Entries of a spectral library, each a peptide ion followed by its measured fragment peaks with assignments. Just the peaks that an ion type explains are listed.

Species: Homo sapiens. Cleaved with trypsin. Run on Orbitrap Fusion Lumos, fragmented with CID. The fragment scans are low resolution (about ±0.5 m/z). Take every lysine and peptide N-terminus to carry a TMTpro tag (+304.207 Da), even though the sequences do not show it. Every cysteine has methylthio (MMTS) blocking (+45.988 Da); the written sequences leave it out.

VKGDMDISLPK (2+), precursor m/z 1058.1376
{451.33, 105} y1
{548.37, 999} y2
{549.40, 124} y2 iso1
{661.37, 116} y3
{728.17, 57} b8++
{748.53, 191} y4
{775.39, 91} b9-H2O++
{784.37, 54} b9++
{836.61, 151} b2
{856.65, 125} y10++
{861.56, 338} y5
{1008.66, 329} b4
{1009.58, 62} b4 iso1
{1049.32, 151} parent-H2O++
{1107.58, 184} y7
{1139.65, 49} b5
{1254.69, 505} b6
{1255.68, 140} b6 iso1
{1279.71, 77} y9
{1367.77, 243} b7
{1368.70, 73} b7 iso1
{1436.84, 56} b8-H2O
{1454.85, 224} b8
{1539.87, 69} a9
{1549.83, 386} b9-H2O
{1567.85, 814} b9
{1568.89, 245} b9 iso1
{1711.93, 56} y10
ID confidence: confident, 99%

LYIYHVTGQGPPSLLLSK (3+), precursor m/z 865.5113
{451.33, 323} y1
{497.90, 576} b5++
{538.39, 639} y2
{547.37, 339} b6++
{579.92, 743} y8++
{597.82, 229} b7++
{651.44, 598} y3
{690.41, 537} b9++
{694.42, 165} b3
{710.06, 164} b10-H2O++
{719.04, 999} b10++
{764.54, 699} y4
{765.46, 143} y4 iso1
{767.60, 245} b11++
{850.69, 236} b13-H2O++
{857.46, 382} b4
{907.13, 541} b14-H2O++
{916.11, 536} b14++
{964.65, 183} y6
{972.77, 822} b15++
{994.53, 233} b5
{1029.22, 797} b16++
{1061.68, 235} y7
{1093.71, 202} b6
{1158.73, 659} y8
{1159.73, 245} y8 iso1
{1215.82, 635} y9
{1216.93, 289} y9 iso1
{1379.70, 159} b9
{1400.83, 154} y11
{1436.75, 286} b10
{1437.83, 155} b10 iso1
{1501.88, 221} y12
ID confidence: confident, 99%

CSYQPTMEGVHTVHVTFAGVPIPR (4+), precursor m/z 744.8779
{482.33, 822} y4
{483.37, 175} y4 iso1
{523.26, 100} b2-H2O
{541.24, 218} b2
{581.38, 115} y5
{638.44, 559} y6
{639.37, 107} y6 iso1
{641.04, 346} b14+++
{674.23, 292} b15+++ or b9++
{704.34, 180} b3
{707.83, 548} b16+++
{709.37, 267} y7
{715.94, 495} y20+++
{756.88, 147} b17+++ or y14-H2O++
{765.95, 114} y14++
{780.61, 555} b18+++
{799.65, 782} b19+++
{832.46, 999} b4 or b20+++
{844.09, 219} y16++
{856.52, 304} y8
{908.68, 223} y17++
{957.50, 199} y9
{974.28, 269} y18++
{1073.30, 903} y20++
ID confidence: confident, 99%